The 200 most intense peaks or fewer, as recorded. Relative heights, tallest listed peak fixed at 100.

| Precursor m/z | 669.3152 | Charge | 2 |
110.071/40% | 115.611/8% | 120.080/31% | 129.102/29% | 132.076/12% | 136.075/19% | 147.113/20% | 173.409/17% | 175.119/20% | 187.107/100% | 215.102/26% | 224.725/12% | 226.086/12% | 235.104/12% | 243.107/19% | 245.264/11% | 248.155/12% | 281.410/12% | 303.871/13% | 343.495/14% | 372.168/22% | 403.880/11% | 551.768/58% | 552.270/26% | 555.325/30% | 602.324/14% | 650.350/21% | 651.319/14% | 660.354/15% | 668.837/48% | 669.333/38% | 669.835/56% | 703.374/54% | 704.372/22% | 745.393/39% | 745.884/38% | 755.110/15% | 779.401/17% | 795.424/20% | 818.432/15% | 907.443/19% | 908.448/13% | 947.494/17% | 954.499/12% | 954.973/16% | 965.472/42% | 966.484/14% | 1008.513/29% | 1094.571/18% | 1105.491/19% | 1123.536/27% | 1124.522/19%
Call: DVDTQEFNLEK
P(correct): 99%
Molecular formula: C57H88N14O23; Theoretical neutral mass: 1336.6147 Da; Explained intensity: 26%; Bond coverage: 6 of 10; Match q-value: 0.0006; From protein: 40S small subunit processome assembly factor 1 (FSAF1, Q8NDD1); Taxon: Homo sapiens; Neutral mass: 1336.616 Da; Residues the ladder does not order: D1-V2, F7-E10
Fragment annotation:
Imm-F: 120.08
y1-H2O: 129.10
y1: 147.11
a2: 187.11
b2: 215.10
y5: 650.35
y6: 779.40
y7: 907.44
y7 13C: 908.45
y8: 1008.51
y9: 1123.54

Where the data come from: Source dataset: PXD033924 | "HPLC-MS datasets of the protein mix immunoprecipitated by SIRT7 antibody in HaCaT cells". Species of origin: Homo sapiens. Peptides were produced with trypsin as the protease. Setup: Orbitrap Fusion, HCD.